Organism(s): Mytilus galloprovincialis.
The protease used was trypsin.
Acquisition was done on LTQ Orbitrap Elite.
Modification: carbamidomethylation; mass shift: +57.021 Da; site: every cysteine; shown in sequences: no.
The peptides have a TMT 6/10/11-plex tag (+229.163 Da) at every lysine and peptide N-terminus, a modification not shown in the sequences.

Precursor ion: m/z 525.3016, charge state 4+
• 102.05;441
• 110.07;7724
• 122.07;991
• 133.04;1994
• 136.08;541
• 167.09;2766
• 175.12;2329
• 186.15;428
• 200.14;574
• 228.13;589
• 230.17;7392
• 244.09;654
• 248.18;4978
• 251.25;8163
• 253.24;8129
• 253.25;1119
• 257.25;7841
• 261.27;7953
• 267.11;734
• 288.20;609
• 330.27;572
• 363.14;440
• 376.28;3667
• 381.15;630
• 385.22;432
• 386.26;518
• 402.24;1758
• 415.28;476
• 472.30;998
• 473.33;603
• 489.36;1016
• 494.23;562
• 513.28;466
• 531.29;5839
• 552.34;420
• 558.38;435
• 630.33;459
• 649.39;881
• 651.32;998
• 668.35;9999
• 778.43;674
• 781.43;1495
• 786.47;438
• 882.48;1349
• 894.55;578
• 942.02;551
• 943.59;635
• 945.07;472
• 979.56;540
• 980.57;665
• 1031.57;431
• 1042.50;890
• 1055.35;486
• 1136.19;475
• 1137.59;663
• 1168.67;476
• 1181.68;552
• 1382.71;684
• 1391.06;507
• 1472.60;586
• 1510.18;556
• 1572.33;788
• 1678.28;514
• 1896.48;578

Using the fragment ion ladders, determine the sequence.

In neutral form, the 4+ precursor at m/z 525.3016 has a mass of 2097.177 Da.

y ions: C-terminus first, starting mass water plus a proton (19.018):
y1 175.12: +156.10 = R
y2 288.20: +113.08 = L/I
y3 402.24: +114.04 = N
y4 531.29: +129.05 = E
y5 668.35: +137.06 = H
y6 781.43: +113.08 = L/I
y7 882.48: +101.05 = T
y8 1042.50: +160.02 = C(+57.02)
Last y ion to whole peptide (MH+): 1055.68 = an unread stretch

The steps fix (1055.68 Da)CTLHENLR, where a mass stands for residues that they leave open. Any L could be I.

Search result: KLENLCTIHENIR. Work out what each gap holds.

[TMT6plex]-K[TMT6plex]LENL accounts for the 1055.68 gap (calc. 1055.674).
Whole peptide: calculated 2097.177 Da, measured 2097.177.

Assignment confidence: near certain, 99%
Ions assigned: 175.12: y1, 288.20: y2, 402.24: y3, 531.29: y4, 668.35: y5, 781.43: y6, 882.48: y7, 1042.50: y8, 415.28: b3^2+, 943.59: b4, 472.30: b4^2+, 385.22: y3-NH3, 513.28: y4-H2O, 651.32: y5-NH3, 1137.59: y9-H2O, 363.14: HEN-H2O internal, 381.15: HEN internal, 494.23: IHEN internal, 102.05: E immonium, 110.07: H immonium, 133.04: C(cam) immonium, 230.17: tag ion